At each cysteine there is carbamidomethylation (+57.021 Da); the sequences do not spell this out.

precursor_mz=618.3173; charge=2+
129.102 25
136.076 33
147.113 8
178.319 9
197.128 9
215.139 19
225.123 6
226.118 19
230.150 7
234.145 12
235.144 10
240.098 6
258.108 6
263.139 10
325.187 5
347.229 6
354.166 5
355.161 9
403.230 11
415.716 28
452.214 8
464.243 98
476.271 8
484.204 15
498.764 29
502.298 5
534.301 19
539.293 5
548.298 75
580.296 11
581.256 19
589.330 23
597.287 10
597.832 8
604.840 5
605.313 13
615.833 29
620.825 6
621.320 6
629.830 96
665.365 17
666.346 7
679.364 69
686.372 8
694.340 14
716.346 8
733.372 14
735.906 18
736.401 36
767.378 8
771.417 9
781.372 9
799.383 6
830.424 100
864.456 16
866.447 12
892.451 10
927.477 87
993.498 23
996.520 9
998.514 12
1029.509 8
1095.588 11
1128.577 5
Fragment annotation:
m/z 215.139: a2
m/z 225.123: b2-H2O
m/z 354.166: b3-H2O
m/z 403.230: y3
m/z 502.298: y4
m/z 589.330: y5
m/z 736.401: y6
m/z 864.456: y7
m/z 993.498: y8
Call: EIEQFSVVER
Est. probability: 0.90
Mods: none | Calculated mass: 1234.6194 Da | Bonds covered: 6 of 9 | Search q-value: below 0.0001 | Precursor neutral mass: 1234.620 Da | Order taken from the database: E1-I2, V8-R10

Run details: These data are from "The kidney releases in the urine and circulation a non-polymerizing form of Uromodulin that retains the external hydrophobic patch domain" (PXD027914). The sample: organism: Homo sapiens; method: Orbitrap Fusion Lumos, trypsin digest, EThcD. The protein sample was treated with trypsin for digestion. These are HCD spectra.